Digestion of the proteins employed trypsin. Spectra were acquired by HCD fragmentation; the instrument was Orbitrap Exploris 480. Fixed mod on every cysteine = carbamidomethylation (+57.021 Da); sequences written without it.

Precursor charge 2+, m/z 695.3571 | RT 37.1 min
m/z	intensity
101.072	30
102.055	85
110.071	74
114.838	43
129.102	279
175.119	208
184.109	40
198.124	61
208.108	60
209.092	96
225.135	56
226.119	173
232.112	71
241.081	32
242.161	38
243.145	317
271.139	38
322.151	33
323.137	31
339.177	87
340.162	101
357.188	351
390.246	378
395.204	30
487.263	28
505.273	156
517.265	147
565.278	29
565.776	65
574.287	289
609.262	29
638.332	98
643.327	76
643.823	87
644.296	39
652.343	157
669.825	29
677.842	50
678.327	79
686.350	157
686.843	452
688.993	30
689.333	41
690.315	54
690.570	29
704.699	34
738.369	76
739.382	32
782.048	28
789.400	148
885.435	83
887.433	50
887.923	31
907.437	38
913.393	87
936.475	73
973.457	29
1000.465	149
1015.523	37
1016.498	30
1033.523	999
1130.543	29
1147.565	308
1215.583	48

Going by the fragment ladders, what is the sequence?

Charge 2+ and m/z 695.3571 put the neutral mass of the precursor at 1388.700 Da.

y fragments, read from the C-terminus, starting with one water and one proton (19.018):
y1 175.119: +156.101 = R
y3 390.246: +215.127 = a gap, perhaps K + S
y4 505.273: +115.027 = tentatively D
y5 652.343: +147.070 = F
y6 789.400: +137.057 = H
y7 936.475: +147.075 = F
y8 1033.523: +97.048 = P
y9 1147.565: +114.042 = N
From the last y ion up to MH+: 242.14 = a gap, perhaps E + L/I, or K + N

b ions, from the N-terminus, starting at a proton (1.007):
b2 243.145: +242.138 = a gap, perhaps E + L/I, or K + N
b3 357.188: +114.043 = N
b 738.369: +381.181 = a stretch that the mass alone does not identify
b 885.435: +147.066 = F
b 1000.465: +115.030 = tentatively D
b 1215.583: +215.118 = a gap, perhaps K + S
Delta mass, final b ion to full peptide (MH+ minus water): 156.11 = R

What the steps support is (242.138 Da)NPFHF(115.030 Da)(215.118 Da)R; they leave the rest open.

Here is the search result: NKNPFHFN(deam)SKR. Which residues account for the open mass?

- NK: calculated 242.138, observed 242.138
- N(deam): calculated 115.027, observed 115.030
- SK: calculated 215.127, observed 215.118
Peptide mass: 1388.695 Da (calculated).

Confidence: 0.99
Peaks accounted for:
  110.071 imm H
  175.119 y1
  225.135 b2-18
  226.119 b2-17
  243.145 b2
  339.177 b3-18
  340.162 b3-17
  357.188 b3
  390.246 y3
  395.204 y6^2
  487.263 y4-18
  505.273 y4
  517.265 y8^2
  565.278 y9-18^2
  565.776 y9-17^2
  574.287 y9^2
  638.332 y10^2
  652.343 y5
  686.350 parent-18^2
  686.843 parent-17^2
  738.369 b6
  789.400 y6
  885.435 b7
  936.475 y7
  1000.465 b8
  1016.498 y8-17
  1033.523 y8
  1130.543 y9-17
  1147.565 y9
  1215.583 b10